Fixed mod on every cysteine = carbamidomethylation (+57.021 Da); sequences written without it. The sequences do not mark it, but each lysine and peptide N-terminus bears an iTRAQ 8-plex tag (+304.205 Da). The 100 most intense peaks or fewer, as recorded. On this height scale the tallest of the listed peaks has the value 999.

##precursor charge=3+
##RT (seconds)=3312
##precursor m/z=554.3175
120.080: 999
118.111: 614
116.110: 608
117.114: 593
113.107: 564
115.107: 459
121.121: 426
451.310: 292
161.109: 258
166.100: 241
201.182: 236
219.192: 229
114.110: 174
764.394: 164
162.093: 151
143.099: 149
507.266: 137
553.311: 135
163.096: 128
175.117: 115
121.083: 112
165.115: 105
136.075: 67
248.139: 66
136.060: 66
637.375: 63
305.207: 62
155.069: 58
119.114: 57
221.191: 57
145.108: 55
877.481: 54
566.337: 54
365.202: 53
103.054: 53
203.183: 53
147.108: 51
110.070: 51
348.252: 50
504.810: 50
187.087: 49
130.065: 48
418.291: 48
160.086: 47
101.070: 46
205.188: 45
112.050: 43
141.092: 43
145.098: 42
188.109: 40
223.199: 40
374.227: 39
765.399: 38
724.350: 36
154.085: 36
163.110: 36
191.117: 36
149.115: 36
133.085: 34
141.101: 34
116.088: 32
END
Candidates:
- SDLSGLFADK, 99%
Formula: C60[13C]14H121N17[15N]2O23
Calculated monoisotopic mass: 1659.9293 Da
Precursor mass error: +0.8 ppm
Matched intensity: 50%
Source protein: Serine protease inhibitor 42Dd (Spn42Dd, Q7YTY6)
Protein's organism: Drosophila melanogaster
Order taken from the database: S1-D2, L3-G5
Peak identities: 113.107 (reporter), 114.110 (reporter), 115.107 (reporter), 116.110 (reporter), 117.114 (reporter), 118.111 (reporter), 119.114 (reporter), 121.121 (reporter), 305.207 (whole tag), 451.310 (y_1), 507.266 (b_2), 566.337 (y_2), 637.375 (y_3), 764.394 (b_5), 765.399 (b_5 iso1), 877.481 (b_6)

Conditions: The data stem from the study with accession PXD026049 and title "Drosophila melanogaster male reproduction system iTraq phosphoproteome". Material from Drosophila melanogaster was analysed. Sample details: material: male reproductive system (testis, accessory gland, ejaculatory duct, ejaculatory bulb); extract: TiO2 phosphopeptide enrichment; mixed conditions: Wolbachia wMel-infected and uninfected males, 3 replicates each. Digested with trypsin. Setup: Q Exactive HF, HCD.